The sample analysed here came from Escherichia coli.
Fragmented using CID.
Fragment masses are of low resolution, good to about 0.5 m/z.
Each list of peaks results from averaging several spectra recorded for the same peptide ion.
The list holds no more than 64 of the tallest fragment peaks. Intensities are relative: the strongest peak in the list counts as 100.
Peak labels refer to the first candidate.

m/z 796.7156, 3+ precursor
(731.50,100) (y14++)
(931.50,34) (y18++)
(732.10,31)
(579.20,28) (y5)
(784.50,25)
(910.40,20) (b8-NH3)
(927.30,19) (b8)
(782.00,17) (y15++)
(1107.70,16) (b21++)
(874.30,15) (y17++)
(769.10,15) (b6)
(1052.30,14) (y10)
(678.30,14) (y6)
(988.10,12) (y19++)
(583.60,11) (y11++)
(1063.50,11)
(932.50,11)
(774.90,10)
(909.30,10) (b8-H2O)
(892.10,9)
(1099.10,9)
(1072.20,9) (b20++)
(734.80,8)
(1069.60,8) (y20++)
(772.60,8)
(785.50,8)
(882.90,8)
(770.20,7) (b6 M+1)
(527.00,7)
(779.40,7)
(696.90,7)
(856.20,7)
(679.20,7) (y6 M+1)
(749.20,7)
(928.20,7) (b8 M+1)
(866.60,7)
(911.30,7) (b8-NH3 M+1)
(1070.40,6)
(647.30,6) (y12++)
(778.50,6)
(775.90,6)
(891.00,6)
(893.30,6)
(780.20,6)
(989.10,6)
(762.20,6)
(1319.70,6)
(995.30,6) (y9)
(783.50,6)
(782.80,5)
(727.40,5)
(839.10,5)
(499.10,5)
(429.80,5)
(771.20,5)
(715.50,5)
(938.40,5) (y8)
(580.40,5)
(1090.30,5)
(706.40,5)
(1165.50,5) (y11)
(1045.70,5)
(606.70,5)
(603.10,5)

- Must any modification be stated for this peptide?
  Yes, this peptide has oxidation on M15 and oxidation on M19.

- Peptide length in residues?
  The peptide has 22 residues.

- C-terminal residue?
  Arginine, R.

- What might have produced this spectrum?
  SYYINQGTPAQLGGM[Oxidation]LVDM[Oxidation]AAR
Chance of being right: 99%

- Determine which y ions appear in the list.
  y5, y6, y8, y9, y10, y11, y12, y14, y15, y17, y18, y19 and y20.

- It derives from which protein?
  Autoinducer 2-binding protein LsrB (lsrB, P76142), residues 125 to 146.

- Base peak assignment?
  You are looking at y14++ at m/z 731.50, which corresponds to the last 14 residues (PAQLGGMLVDMAAR), charge 2+.

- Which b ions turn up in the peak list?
  b6, b8, b20 and b21.